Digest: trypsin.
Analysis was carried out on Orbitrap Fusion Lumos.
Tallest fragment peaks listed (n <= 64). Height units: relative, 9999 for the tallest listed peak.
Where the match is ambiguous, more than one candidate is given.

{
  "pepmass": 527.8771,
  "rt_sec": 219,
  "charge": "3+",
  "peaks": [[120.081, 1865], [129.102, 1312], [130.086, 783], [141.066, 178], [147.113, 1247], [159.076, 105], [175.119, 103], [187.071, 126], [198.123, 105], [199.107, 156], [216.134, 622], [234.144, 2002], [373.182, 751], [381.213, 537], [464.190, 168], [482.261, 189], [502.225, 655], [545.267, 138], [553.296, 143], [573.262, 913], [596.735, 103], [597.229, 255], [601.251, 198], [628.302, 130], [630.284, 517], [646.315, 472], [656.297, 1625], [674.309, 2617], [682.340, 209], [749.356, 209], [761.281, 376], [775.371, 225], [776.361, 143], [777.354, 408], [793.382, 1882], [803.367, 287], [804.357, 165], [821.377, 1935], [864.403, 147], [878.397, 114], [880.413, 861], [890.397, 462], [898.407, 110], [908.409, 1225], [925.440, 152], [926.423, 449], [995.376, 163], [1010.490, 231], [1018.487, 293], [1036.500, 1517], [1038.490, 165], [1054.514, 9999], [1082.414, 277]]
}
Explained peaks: F immonium at 120.081, a2 at 159.076, y1 at 175.119, b2 at 187.071, y3 at 464.190, y9-H2O++ at 596.735, y9-NH3++ at 597.229, y4 at 601.251, y5 at 761.281, y7 at 995.376, y8 at 1082.414
Candidate: ADGQQSSFC(+57.02)HC(+57.02)ER
How sure: 90%
Molecular formula: C61H92N22O24S2
Intensity explained: 9%
Order taken from the database: A1-D2, G3-Q5, S7-F8, C11-E12